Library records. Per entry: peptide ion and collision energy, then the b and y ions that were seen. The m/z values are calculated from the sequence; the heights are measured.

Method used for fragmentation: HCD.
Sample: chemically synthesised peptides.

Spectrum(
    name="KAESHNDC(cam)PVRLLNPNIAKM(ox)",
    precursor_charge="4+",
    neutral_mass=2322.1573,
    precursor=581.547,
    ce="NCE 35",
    peakList=[(166.053, 100, "y1"), (200.139, 37, "b2"), (277.140, 7, "b5^2+"), (294.148, 43, "y2"), (329.182, 6, "b3"), (334.162, 7, "b6^2+"), (345.186, 31, "y6^2+"), (365.185, 35, "y3"), (391.675, 22, "b7^2+"), (416.214, 2, "b4"), (432.203, 4, "b11^3+"), (469.898, 4, "b12^3+"), (471.690, 9, "b8^2+"), (478.269, 15, "y4"), (507.593, 6, "b13^3+"), (545.607, 26, "b14^3+"), (553.273, 19, "b5"), (592.312, 9, "y5"), (615.972, 4, "b16^3+"), (647.802, 7, "b11^2+"), (665.668, 2, "y17^3+"), (689.365, 15, "y6"), (691.403, 13, "y12^2+"), (704.344, 6, "b12^2+"), (708.682, 2, "y18^3+"), (732.361, 7, "y19^3+"), (760.886, 13, "b13^2+"), (771.418, 6, "y13^2+"), (782.343, 7, "b7"), (803.408, 2, "y7"), (817.907, 54, "b14^2+"), (828.932, 2, "y14^2+"), (866.433, 2, "b15^2+"), (885.953, 2, "y15^2+"), (923.455, 20, "b16^2+"), (1015.515, 2, "b18^2+")]
)

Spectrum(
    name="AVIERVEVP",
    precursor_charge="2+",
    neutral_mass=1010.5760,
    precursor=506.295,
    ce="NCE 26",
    peakList=[(171.113, 45, "b2"), (215.139, 11, "y2"), (284.197, 24, "b3"), (300.179, 3, "y5^2+"), (364.701, 2, "y6^2+"), (399.229, 3, "b7^2+"), (413.239, 21, "b4"), (421.243, 55, "y7^2+"), (470.777, 3, "y8^2+"), (599.351, 92, "y5"), (728.394, 100, "y6"), (841.478, 82, "y7")]
)

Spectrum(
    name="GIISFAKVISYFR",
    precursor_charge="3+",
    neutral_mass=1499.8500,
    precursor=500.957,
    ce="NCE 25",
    peakList=[(171.113, 15, "b2"), (175.119, 2, "y1"), (284.197, 5, "b3"), (286.645, 1, "y4^2+"), (322.187, 2, "y2"), (371.229, 2, "b4"), (456.769, 3, "y7^2+"), (485.251, 4, "y3"), (492.287, 7, "y8^2+"), (565.821, 21, "y9^2+"), (572.283, 22, "y4"), (589.334, 2, "b6"), (609.338, 88, "y10^2+"), (665.880, 100, "y11^2+"), (685.367, 15, "y5"), (717.429, 2, "b7"), (784.435, 10, "y6"), (816.498, 10, "b8"), (912.530, 3, "y7"), (983.567, 3, "y8")]
)

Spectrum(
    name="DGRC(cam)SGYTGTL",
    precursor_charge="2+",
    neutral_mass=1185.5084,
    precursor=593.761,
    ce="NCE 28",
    peakList=[(132.102, 40, "y1"), (233.150, 67, "y2"), (290.171, 14, "y3"), (317.124, 1, "b6^2+"), (329.157, 6, "b3"), (391.219, 10, "y4"), (398.656, 7, "b7^2+"), (449.180, 23, "b8^2+"), (477.690, 30, "b9^2+"), (489.187, 5, "b4"), (528.214, 30, "b10^2+"), (633.241, 22, "b6"), (796.304, 100, "b7"), (897.352, 77, "b8"), (954.373, 73, "b9"), (1055.421, 26, "b10")]
)

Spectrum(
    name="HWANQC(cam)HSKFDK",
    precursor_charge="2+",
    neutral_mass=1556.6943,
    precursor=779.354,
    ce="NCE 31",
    peakList=[(147.113, 8, "y1"), (262.140, 13, "y2"), (324.146, 100, "b2"), (395.183, 10, "b3"), (409.208, 25, "y3"), (467.690, 5, "b7^2+"), (509.226, 8, "b4"), (537.303, 12, "y4"), (575.254, 12, "b9^2+"), (617.785, 5, "y10^2+"), (624.335, 17, "y5"), (637.284, 8, "b5"), (648.788, 15, "b10^2+"), (706.302, 54, "b11^2+"), (710.825, 51, "y11^2+"), (761.394, 10, "y6"), (921.425, 11, "y7"), (934.374, 11, "b7"), (1021.406, 12, "b8"), (1149.501, 14, "b9"), (1163.526, 25, "y9"), (1234.563, 89, "y10"), (1420.643, 20, "y11")]
)

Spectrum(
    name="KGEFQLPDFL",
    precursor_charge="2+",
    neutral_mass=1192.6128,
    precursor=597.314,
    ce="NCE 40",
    peakList=[(132.102, 67, "y1"), (186.124, 7, "b2"), (279.170, 69, "y2"), (295.650, 5, "b5^2+"), (315.166, 26, "b3"), (394.197, 3, "y3"), (462.235, 23, "b4"), (491.250, 28, "y4"), (590.293, 46, "b5"), (604.334, 3, "y5"), (703.377, 100, "b6"), (800.430, 3, "b7"), (915.457, 87, "b8"), (1062.526, 6, "b9")]
)

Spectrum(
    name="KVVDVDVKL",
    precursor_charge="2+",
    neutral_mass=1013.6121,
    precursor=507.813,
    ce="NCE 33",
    peakList=[(132.102, 9, "y1"), (228.171, 55, "b2"), (260.197, 100, "y2"), (327.239, 23, "b3"), (359.265, 59, "y3"), (442.266, 32, "b4"), (474.292, 14, "y4"), (541.334, 27, "b5"), (573.361, 18, "y5"), (656.361, 82, "b6"), (688.388, 18, "y6"), (755.430, 41, "b7"), (787.456, 50, "y7"), (886.524, 23, "y8")]
)

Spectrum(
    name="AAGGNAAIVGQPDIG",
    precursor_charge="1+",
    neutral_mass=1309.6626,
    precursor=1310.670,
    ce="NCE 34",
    peakList=[(143.081, 4, "b2"), (189.123, 7, "y2"), (200.103, 5, "b3"), (257.124, 32, "b4"), (371.167, 79, "b5"), (401.203, 100, "y4"), (442.204, 93, "b6"), (513.242, 93, "b7"), (626.326, 50, "b8"), (725.394, 18, "b9"), (782.416, 4, "b10")]
)

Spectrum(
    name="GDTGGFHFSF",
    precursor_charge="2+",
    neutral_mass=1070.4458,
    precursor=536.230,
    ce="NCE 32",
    peakList=[(166.086, 100, "y1"), (173.056, 51, "b2"), (253.118, 59, "y2"), (274.103, 20, "b3"), (331.125, 3, "b4"), (388.146, 2, "b5"), (399.682, 6, "y7^2+"), (400.187, 17, "y3"), (450.206, 16, "y8^2+"), (453.691, 2, "b9^2+"), (535.215, 2, "b6"), (537.246, 41, "y4"), (672.274, 8, "b7"), (684.314, 12, "y5"), (741.336, 44, "y6"), (798.357, 95, "y7"), (819.342, 6, "b8"), (899.405, 28, "y8"), (906.374, 10, "b9")]
)

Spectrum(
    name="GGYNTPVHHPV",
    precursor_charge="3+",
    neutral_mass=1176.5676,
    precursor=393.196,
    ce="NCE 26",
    peakList=[(115.050, 31, "b2"), (118.086, 12, "y1"), (215.139, 77, "y2"), (278.114, 31, "b3"), (343.193, 65, "y6^2+"), (352.198, 19, "y3"), (393.716, 53, "y7^2+"), (450.738, 51, "y8^2+"), (489.257, 21, "y4"), (532.270, 34, "y9^2+"), (560.780, 14, "y10^2+"), (588.325, 9, "y5"), (685.378, 100, "y6"), (786.426, 10, "y7")]
)

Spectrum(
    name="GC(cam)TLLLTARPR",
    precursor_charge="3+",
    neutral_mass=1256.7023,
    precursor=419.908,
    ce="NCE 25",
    peakList=[(218.059, 9, "b2"), (300.682, 1, "y5^2+"), (319.107, 1, "b3"), (357.224, 8, "y6^2+"), (413.767, 29, "y7^2+"), (470.309, 36, "y8^2+"), (499.310, 1, "y4"), (520.832, 100, "y9^2+"), (600.358, 2, "y5"), (713.442, 1, "y6")]
)

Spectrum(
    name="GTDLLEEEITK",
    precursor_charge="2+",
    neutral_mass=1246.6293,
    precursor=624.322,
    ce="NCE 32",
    peakList=[(147.113, 35, "y1"), (159.076, 18, "b2"), (248.160, 43, "y2"), (274.103, 75, "b3"), (361.245, 26, "y3"), (387.187, 27, "b4"), (490.287, 20, "y4"), (500.271, 4, "b5"), (619.330, 37, "y5"), (748.372, 100, "y6"), (861.456, 100, "y7"), (887.399, 3, "b8"), (974.540, 19, "y8"), (1089.567, 21, "y9")]
)